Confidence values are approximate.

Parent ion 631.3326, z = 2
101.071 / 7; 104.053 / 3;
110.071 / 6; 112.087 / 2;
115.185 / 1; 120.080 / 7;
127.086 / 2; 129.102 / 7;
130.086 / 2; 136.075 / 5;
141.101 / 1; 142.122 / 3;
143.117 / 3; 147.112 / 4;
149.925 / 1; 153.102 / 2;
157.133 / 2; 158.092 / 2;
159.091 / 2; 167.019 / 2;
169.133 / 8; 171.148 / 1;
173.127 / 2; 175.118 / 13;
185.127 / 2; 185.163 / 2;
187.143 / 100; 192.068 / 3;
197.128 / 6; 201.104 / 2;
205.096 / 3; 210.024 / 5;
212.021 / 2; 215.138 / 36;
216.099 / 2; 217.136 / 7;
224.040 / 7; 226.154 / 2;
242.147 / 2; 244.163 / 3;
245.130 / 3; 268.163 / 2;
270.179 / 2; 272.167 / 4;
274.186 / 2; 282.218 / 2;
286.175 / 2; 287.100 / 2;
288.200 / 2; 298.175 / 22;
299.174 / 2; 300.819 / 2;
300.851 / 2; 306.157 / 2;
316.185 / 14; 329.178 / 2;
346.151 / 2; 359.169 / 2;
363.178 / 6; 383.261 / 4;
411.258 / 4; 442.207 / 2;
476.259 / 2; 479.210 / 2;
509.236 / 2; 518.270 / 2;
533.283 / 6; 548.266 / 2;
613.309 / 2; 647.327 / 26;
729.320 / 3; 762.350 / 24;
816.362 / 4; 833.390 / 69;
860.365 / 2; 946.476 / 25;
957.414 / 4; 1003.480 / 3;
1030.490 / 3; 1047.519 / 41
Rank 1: TLTIADNGIGMR - 99%
PTMs: none | Residues whose order the peaks leave open: T1-L2
Assignments: 104.053 [Imm-M], 112.087 [Imm-R-NH3], 157.133 [int IA-CO], 158.092 [y1-NH3], 175.118 [y1], 185.127 [int IA], 187.143 [a2], 197.128 [b2-H2O], 215.138 [b2], 268.163 [int TIA-H2O], 286.175 [int TIA], 298.175 [b3-H2O], 306.157 [y2], 316.185 [b3], 346.151 [y3-NH3], 363.178 [y3], 411.258 [b4-H2O], 476.259 [y4], 533.283 [y5], 647.327 [y6], 762.350 [y7], 816.362 [y8-NH3], 833.390 [y8], 946.476 [y9], 1030.490 [y10-NH3], 1047.519 [y10]

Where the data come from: Proteolytic enzyme: trypsin. The instrument used was Q Exactive HF.